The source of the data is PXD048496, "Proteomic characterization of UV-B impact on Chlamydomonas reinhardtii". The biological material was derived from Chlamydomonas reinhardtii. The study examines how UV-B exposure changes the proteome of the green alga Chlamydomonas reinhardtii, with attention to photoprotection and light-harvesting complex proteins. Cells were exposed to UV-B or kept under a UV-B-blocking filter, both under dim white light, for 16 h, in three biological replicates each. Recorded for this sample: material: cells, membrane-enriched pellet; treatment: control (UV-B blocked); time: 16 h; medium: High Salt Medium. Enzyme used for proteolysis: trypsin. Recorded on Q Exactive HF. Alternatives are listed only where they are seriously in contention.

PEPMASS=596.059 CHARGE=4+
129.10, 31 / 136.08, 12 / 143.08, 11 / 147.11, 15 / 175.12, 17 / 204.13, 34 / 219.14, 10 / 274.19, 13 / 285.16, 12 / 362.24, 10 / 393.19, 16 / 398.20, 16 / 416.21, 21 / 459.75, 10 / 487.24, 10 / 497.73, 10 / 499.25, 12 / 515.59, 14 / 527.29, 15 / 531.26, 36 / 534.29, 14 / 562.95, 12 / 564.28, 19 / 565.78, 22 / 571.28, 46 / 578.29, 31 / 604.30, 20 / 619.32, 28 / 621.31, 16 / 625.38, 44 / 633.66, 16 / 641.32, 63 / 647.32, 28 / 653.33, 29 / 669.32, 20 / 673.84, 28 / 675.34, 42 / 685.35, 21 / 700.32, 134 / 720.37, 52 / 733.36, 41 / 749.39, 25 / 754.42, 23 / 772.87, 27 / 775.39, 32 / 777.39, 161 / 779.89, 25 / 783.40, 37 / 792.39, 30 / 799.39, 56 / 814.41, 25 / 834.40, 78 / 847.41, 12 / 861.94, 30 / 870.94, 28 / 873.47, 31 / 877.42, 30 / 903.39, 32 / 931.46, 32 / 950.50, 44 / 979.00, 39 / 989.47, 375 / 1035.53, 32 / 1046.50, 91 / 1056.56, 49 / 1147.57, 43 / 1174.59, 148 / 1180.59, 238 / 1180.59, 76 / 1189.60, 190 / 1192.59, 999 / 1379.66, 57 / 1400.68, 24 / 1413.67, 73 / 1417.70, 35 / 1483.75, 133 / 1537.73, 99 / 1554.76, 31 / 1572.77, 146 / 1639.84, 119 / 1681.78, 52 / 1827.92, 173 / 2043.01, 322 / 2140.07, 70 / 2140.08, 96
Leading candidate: AAVPSGASTGVHEAVELRDGDKSK, probability 99%
PTMs: none; Bond coverage: 14 of 23; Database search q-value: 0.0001
Assignments: y20 at 2043.01, y17 at 1827.92, y13 at 1483.75, y15 at 1639.84, y21 at 2140.07, b8 at 641.32, b10 at 799.39, y14-17(2+) at 783.40, b12 at 1035.53, y1-18 at 129.10, y16-18(2+) at 861.94, y16(2+) at 870.94, y12(2+) at 673.84, b17-18(2+) at 779.89, y18(3+) at 633.66, y1 at 147.11, y5 at 534.29, b2 at 143.08, y8(2+) at 459.75, y3 at 362.24